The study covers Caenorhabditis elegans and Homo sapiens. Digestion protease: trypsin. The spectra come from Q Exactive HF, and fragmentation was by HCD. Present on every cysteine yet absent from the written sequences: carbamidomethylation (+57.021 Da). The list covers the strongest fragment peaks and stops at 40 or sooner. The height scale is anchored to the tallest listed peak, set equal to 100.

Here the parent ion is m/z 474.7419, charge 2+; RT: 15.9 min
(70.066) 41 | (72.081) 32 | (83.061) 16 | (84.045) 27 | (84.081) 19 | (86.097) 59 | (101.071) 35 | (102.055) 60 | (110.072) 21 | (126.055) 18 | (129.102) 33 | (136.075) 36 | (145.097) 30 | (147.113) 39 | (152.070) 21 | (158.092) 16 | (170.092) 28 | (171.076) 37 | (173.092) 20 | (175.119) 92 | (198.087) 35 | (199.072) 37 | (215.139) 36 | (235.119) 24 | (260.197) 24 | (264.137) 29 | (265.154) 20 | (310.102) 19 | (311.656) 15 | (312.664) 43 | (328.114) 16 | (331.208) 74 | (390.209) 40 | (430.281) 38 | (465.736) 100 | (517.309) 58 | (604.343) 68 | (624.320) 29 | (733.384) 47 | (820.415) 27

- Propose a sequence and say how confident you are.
  QSESSVGVR
How sure: 99%

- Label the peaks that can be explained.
    175.12 y1
  331.21 y3
  430.28 y4
  517.31 y5
  604.34 y6
  733.38 y7
  820.42 y8
  158.09 y1-NH3
  198.09 b2-H2O
  199.07 b2-NH3
  328.11 b3-NH3
  101.07 a1
  465.74 precursor-H2O++
  72.08 immonium V
  84.05 immonium E-H2O
  102.06 immonium E

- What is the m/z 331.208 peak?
  The ion at m/z 331.208 is y3, corresponding to the last 3 residues (GVR), charge 1+.

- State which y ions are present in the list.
  y1, y3, y4, y5, y6, y7 and y8.

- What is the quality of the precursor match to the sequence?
  Using the theoretical m/z of 474.7409, one obtains an error of +2.1 ppm.

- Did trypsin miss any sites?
  No, none.